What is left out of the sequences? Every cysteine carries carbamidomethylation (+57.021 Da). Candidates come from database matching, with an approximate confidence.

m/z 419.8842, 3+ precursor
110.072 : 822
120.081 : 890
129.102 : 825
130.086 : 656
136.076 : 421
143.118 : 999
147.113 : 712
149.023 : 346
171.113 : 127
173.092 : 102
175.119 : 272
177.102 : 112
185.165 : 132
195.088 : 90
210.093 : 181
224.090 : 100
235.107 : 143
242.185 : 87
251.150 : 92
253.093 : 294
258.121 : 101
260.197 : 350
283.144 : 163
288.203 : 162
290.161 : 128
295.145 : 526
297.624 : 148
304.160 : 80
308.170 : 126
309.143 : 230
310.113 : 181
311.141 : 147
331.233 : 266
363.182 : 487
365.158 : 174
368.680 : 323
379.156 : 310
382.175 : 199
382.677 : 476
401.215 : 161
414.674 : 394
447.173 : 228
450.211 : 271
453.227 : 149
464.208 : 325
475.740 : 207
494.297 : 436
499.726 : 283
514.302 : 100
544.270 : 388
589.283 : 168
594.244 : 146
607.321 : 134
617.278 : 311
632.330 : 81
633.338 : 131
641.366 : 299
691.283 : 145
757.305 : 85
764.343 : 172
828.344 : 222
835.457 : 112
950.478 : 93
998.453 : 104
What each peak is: 147.113 (y1), 260.197 (y2), 331.233 (y3), 494.297 (y4), 641.366 (y5), 950.478 (y8), 475.740 (y8^2+), 544.270 (y9^2+), 363.182 (y9^3+), 171.113 (b2), 308.170 (b3), 617.278 (b6), 309.143 (b6^2+), 764.343 (b7), 382.677 (b7^2+), 464.208 (b8^2+), 998.453 (b9), 499.726 (b9^2+), 129.102 (y1-18), 130.086 (y1-17), 242.185 (y2-18), 290.161 (b3-18), 143.118 (a2), 589.283 (a6), 195.088 (int. GH), 235.107 (int. YA), 251.150 (int. LH), 253.093 (int. HD), 283.144 (int. FY-28), 310.113 (int. HDG), 311.141 (int. FY), 382.175 (int. FYA), 447.173 (int. HDGH), 110.072 (imm. H), 120.081 (imm. F), 136.076 (imm. Y)
Peptide call: GLHDGHFYALK [99%]
Chemical formula: C59H84N16O15
Calculated monoisotopic mass: 1256.6302 Da
Protein: Serine/threonine-protein kinase 16 (STK16, O75716)
Taxon: Homo sapiens
Stretches of unproven order: G1-L2, D4-H6

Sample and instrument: Sample: Homo sapiens. Frag. method: HCD.